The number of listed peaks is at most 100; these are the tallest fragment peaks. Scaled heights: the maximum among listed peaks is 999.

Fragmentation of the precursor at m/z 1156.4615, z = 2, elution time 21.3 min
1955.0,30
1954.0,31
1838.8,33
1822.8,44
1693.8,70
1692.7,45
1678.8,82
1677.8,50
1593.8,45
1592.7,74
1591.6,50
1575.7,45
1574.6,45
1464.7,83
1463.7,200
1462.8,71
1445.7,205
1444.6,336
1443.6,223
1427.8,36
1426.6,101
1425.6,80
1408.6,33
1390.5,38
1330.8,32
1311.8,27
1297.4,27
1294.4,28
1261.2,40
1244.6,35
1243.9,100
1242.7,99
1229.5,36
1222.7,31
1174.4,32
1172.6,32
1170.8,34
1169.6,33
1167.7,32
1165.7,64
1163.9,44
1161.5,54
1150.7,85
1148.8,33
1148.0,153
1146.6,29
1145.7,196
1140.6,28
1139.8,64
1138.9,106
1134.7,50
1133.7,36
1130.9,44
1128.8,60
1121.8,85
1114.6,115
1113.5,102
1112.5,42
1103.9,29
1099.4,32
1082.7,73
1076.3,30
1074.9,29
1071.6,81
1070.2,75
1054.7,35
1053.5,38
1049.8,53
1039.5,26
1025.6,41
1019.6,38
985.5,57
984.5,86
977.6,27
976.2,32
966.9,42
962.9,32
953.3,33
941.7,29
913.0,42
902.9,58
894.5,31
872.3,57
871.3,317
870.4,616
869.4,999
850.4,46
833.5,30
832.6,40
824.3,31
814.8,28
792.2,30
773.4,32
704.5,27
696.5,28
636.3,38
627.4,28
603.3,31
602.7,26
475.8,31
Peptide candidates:
  TNFEQTEGYEEDPHC[Carbamidomethyl]DNAR: 90%
Modified residues: carbamidomethylation on C15
Error: +0.0 ppm
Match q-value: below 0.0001
Observed mass: 2310.908 Da
Peak labels: 603.3 is b_5-NH3 | 850.4 is b_7 | 869.4 is y_7 | 870.4 is y_7 iso1 | 984.5 is y_8 | 985.5 is y_8 iso1 | 1053.5 is b_9-NH3 | 1113.5 is y_9 | 1242.7 is y_10 | 1425.6 is b_12-H2O | 1426.6 is b_12-NH3 | 1443.6 is b_12 | 1444.6 is y_12-H2O | 1445.7 is y_12-H2O iso1 | 1574.6 is y_13-NH3 | 1575.7 is y_13-NH3 iso1 | 1591.6 is y_13 | 1677.8 is b_14 | 1692.7 is y_14

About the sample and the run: The sample originates from Eubacterium limosum. The study asks which enzymes let the human gut acetogen Eubacterium limosum demethylate proline betaine to N-methyl proline. Cells grown on defined medium with proline betaine were profiled by proteomics, and the proteomes were compared with lactate-grown cells to find the proline betaine:tetrahydrofolate methyltransferase system. Sample details: strain: ATCC 8486; material: cells; medium: defined medium with 50 mM proline betaine; treatment: growth substrate proline betaine. Digestion: trypsin. Spectra from Orbitrap Fusion. MS2 resolution: low (0.5 m/z tolerance).